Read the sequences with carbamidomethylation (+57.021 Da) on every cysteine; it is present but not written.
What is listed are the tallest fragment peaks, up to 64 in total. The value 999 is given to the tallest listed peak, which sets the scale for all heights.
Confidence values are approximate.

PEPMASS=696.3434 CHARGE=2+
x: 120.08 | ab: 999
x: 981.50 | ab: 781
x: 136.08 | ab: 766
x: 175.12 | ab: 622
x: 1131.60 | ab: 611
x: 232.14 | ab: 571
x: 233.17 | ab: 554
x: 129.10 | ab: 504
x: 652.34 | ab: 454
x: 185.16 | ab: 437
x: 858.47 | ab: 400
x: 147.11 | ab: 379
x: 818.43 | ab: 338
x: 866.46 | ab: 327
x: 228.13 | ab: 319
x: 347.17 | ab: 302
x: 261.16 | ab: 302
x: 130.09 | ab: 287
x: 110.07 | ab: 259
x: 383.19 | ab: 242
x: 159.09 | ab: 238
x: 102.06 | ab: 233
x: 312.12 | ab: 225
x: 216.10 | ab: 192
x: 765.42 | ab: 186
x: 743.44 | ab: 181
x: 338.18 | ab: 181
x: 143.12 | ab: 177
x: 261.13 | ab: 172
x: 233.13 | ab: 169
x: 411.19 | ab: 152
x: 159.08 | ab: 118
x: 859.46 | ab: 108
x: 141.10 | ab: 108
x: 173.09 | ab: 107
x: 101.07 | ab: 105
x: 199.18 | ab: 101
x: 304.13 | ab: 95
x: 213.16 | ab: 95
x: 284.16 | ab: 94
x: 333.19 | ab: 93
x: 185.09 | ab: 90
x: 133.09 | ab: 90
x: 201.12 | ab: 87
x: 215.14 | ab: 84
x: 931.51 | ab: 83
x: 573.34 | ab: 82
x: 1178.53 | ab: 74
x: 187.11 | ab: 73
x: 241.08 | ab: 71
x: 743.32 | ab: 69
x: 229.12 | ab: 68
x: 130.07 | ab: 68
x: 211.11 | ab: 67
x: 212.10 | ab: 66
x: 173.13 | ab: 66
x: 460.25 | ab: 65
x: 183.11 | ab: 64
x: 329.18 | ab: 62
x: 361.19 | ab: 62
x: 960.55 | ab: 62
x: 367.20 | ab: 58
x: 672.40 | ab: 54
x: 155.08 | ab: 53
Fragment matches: 101.07 [imm. Q]; 102.06 [imm. E]; 136.08 [imm. Y]; 175.12 [y1]; 241.08 [b2]; 312.12 [b3]; 338.18 [y2]; 383.19 [a4]; 411.19 [b4]; 652.34 [y5]; 765.42 [y6]; 866.46 [y7]; 981.50 [y8]
Peptide candidates:
1) (pyro)-QEAVDTLSNLYR (0.99)
Elemental formula: C60H94N16O22
Mass error: -0.4 ppm
Cleavages seen: 8 of 11
Order taken from the database: Q1-E2, S8-L10

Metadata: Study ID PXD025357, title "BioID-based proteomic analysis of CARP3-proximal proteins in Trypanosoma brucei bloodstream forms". The sample was obtained from Trypanosoma brucei. The study asks which proteins lie close to the flagellar tip protein CARP3, which is needed for social motility and tsetse fly salivary gland colonization in Trypanosoma brucei. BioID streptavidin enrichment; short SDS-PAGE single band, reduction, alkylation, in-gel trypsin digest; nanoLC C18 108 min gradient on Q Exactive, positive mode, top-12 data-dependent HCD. Conditions of this sample: material: cells; time: bloodstream form. Proteolysis: trypsin. The measurements were made on Q Exactive. The peak lists were processed by MaxQuant, which moves fragments of known charge to their 1+ m/z.